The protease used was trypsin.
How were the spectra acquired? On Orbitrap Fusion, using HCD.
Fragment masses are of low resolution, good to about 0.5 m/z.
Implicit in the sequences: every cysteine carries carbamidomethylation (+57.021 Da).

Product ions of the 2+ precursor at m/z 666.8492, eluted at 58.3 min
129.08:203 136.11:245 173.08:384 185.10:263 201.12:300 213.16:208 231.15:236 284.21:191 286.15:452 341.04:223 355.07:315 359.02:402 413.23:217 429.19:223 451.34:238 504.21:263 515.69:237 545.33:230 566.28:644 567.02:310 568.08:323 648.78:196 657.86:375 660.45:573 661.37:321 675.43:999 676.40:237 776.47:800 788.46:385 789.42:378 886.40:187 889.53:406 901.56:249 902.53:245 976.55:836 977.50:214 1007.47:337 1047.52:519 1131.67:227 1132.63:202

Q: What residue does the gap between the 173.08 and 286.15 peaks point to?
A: Difference 113.07, in line with leucine or isoleucine (L/I) (residue mass 113.08).

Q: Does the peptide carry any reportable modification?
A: No, nothing to report.

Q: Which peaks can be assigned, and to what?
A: 173.08 -> b2; 286.15 -> b3; 657.86 -> parent-H2O++; 675.43 -> y5; 676.40 -> y5 isotope; 776.47 -> y6; 889.53 -> y7; 976.55 -> y8; 977.50 -> y8 isotope; 1047.52 -> y9

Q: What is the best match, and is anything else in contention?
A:
  DGLASLTPQQFR [very high]